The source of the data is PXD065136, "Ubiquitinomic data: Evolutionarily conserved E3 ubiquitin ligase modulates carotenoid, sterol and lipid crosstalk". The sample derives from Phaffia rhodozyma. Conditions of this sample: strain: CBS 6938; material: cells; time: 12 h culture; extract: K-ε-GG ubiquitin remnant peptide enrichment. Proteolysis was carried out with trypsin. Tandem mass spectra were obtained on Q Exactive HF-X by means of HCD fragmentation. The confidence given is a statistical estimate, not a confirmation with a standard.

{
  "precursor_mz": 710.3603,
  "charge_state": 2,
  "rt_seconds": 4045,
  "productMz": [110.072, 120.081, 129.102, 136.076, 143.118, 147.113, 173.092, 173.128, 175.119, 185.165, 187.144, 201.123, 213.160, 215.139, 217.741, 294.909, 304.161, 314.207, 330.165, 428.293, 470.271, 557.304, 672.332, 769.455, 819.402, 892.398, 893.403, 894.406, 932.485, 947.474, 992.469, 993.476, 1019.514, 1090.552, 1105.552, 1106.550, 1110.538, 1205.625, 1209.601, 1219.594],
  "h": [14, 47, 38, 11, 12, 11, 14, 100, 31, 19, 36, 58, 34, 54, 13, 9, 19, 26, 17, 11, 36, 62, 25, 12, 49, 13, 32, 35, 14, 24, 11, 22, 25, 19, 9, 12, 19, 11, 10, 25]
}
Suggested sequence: TVEASLFDSPPTR
Conf.: 99%
Chemical formula: C62H98N16O22 | Theoretical neutral mass: 1418.7042 Da | Mass error: +1.3 ppm | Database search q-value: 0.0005 | Protein match: Oxidation resistance protein 1 (A0A0F7SG47) | Protein positions: 31-43 | Protein's organism: Phaffia rhodozyma | Measured neutral mass: 1418.706 Da
What each peak is: 175.119 (y1), 470.271 (y4), 557.304 (y5), 672.332 (y6), 819.402 (y7), 932.485 (y8), 1019.514 (y9), 1090.552 (y10), 1219.594 (y11), 201.123 (b2), 330.165 (b3), 173.128 (a2), 120.081 (F immonium)